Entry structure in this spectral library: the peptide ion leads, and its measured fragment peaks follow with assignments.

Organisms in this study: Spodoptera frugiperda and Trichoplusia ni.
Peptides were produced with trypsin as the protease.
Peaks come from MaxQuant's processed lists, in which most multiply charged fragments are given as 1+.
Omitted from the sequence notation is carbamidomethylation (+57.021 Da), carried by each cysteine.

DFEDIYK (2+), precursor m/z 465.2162
110.072 -- 7
120.081 -- 89 = immonium F
129.102 -- 26 = y1-18
130.065 -- 5
130.086 -- 18 = y1-17
136.076 -- 22 = immonium Y
141.102 -- 10
143.118 -- 2
147.113 -- 30 = y1
156.077 -- 2
157.097 -- 2
159.091 -- 3
162.091 -- 12
169.097 -- 27
169.133 -- 4
172.075 -- 4
175.087 -- 18
175.119 -- 4
183.055 -- 2
183.149 -- 5
186.124 -- 4
189.102 -- 2
190.086 -- 5
197.128 -- 5
199.180 -- 4
200.070 -- 2
201.123 -- 4 = internal-DI-28
204.134 -- 16
207.113 -- 27
211.144 -- 5
215.139 -- 3
217.097 -- 10
218.081 -- 3
227.066 -- 3 = internal-ED-18
229.118 -- 3 = internal-DI
235.108 -- 100 = a2
243.133 -- 2
245.074 -- 14 = internal-ED
249.123 -- 3
249.160 -- 3
260.197 -- 5
263.103 -- 7 = b2
268.165 -- 3
282.181 -- 9
286.176 -- 3
292.165 -- 4 = y2-18
310.176 -- 36 = y2
312.155 -- 4
317.218 -- 4
340.150 -- 4 = internal-EDI-18
358.160 -- 10 = internal-EDI
379.235 -- 5
392.143 -- 3 = b3
396.260 -- 4
414.271 -- 58
423.260 -- 8 = y3
472.135 -- 2
527.355 -- 12
538.288 -- 11 = y4
598.392 -- 13
649.318 -- 8 = y5-18
667.330 -- 20 = y5
688.388 -- 2
695.445 -- 45
Probability: 0.98

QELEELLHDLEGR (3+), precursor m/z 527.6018
110.072 -- 44 = immonium H
120.081 -- 30
129.066 -- 5
136.076 -- 7
158.093 -- 7 = y1-17
167.082 -- 5
175.119 -- 18 = y1
183.055 -- 4
187.086 -- 11
195.076 -- 10
197.128 -- 4
199.181 -- 4
201.123 -- 5
212.103 -- 9
213.087 -- 7
215.139 -- 15 = internal-EL-28
216.098 -- 4
229.155 -- 4
230.133 -- 8
232.140 -- 25 = y2
240.098 -- 9 = b2-18
241.082 -- 10 = b2-17
243.134 -- 15 = internal-EL
253.093 -- 7 = internal-HD
258.126 -- 11
259.093 -- 13 = internal-EE
264.112 -- 5
296.162 -- 4
333.188 -- 4
337.190 -- 4
353.180 -- 5 = b3-18
354.165 -- 8 = b3-17
361.184 -- 4 = y3
372.176 -- 11 = internal-ELE
465.687 -- 6
466.188 -- 7
474.267 -- 23 = y4
480.258 -- 5
482.221 -- 5 = b4-18
510.263 -- 8
541.289 -- 4 = y9^2
569.378 -- 7
589.295 -- 49 = y5
596.800 -- 9 = y10-18^2
597.309 -- 4
611.269 -- 21 = b5-18
623.349 -- 4
684.405 -- 12
706.352 -- 5
724.349 -- 16 = b6-18
726.353 -- 100 = y6
797.488 -- 16
833.352 -- 4
837.433 -- 5 = b7-18
839.437 -- 28 = y7
895.334 -- 11
913.346 -- 8
952.523 -- 10 = y8
1063.558 -- 8 = y9-18
1089.530 -- 5 = b9-18
1204.566 -- 4
1210.603 -- 7 = y10
1234.573 -- 6
1562.781 -- 10
Probability: 0.99